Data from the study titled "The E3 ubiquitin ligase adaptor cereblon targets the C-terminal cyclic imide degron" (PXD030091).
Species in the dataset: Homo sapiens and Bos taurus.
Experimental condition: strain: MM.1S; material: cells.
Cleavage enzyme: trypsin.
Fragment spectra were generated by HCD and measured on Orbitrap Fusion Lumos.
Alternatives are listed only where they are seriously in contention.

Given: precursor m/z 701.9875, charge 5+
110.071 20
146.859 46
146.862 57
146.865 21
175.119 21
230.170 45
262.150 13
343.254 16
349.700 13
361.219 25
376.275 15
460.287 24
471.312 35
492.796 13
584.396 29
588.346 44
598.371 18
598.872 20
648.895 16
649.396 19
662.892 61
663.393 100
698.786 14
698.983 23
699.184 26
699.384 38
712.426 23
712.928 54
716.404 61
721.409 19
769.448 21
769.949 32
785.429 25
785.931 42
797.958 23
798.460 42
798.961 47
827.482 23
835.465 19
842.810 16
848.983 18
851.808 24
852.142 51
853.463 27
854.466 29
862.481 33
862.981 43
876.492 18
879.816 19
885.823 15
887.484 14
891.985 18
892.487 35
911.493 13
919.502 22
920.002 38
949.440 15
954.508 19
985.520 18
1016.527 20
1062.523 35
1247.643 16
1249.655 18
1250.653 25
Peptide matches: {"[TMT6plex]-AGLLAGDRLVEVNGENVEK[TMT6plex]ETHQQVVSR": 0.99}
Modifications: a TMT 6/10/11-plex tag on the N-terminus and a TMT 6/10/11-plex tag on K19
Molecular formula: C144[13C]8H255N43[15N]2O49
Error: -1.2 ppm
Explained intensity: 56%
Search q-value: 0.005
From protein: Na(+)/H(+) exchange regulatory cofactor NHE-RF1 (NHERF1, O14745)
Taxon: Homo sapiens
Order not shown by the fragments: A1-L3, A5-D7, R8-V10, E18-E20
Identified fragments: 110.071: immonium H | 175.119: y1 | 230.170: cleaved tag | 262.150: y2 | 349.700: y6-H2O 2+ | 361.219: y3 | 460.287: y4 | 471.312: b3 | 584.396: b4 | 588.346: y5 | 598.371: b10 2+ | 598.872: b10 2+ 13C | 662.892: b11 2+ | 699.384: y6-NH3 | 712.426: b12 2+ | 716.404: y6 | 769.448: b13 2+ | 769.949: b13 2+ 13C | 785.429: y11 2+ | 785.931: y11 2+ 13C | 797.958: b14 2+ | 798.460: b14 2+ 13C | 798.961: b14 2+ 13C2 | 827.482: b7 | 853.463: y7 | 854.466: y7 13C | 862.481: b15 2+ | 862.981: b15 2+ 13C | 891.985: y13 2+ | 892.487: y13 2+ 13C | 919.502: b16 2+ | 920.002: b16 2+ 13C | 954.508: y8